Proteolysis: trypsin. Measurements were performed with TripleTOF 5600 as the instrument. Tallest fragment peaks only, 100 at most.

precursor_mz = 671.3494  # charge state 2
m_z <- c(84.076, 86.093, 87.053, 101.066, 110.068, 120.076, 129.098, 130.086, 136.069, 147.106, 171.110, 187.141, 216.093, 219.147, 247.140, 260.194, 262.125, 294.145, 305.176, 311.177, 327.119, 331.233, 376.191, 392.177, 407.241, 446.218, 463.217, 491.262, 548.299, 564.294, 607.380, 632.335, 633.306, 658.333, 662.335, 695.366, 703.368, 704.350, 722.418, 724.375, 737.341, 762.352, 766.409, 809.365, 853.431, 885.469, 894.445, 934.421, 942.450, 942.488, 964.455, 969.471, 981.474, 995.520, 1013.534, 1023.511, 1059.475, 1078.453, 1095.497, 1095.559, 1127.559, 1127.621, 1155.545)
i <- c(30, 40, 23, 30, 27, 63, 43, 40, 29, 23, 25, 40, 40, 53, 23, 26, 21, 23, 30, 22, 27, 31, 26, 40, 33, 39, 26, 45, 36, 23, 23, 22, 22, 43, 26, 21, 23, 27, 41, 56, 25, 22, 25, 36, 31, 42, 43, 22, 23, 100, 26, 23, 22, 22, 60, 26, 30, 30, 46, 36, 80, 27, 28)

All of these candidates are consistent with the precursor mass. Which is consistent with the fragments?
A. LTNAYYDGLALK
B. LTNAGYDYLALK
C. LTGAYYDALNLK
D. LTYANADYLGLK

Option B: LTNAGYDYLALK. The counts of b and y ions that match are 6 for A, 9 for B, 3 for C and 3 for D.

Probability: 0.99
Ions assigned: y1-NH3 = 130.09 | a2 = 187.14 | y2 = 260.19 | b3-H2O = 311.18 | y3 = 331.23 | int DYL = 392.18 | int DYLA = 463.22 | y10^2+ = 564.29 | y5 = 607.38 | y6 = 722.42 | y7 = 885.47 | y8 = 942.49 | y9-H2O = 995.52 | y9 = 1013.53 | y10 = 1127.56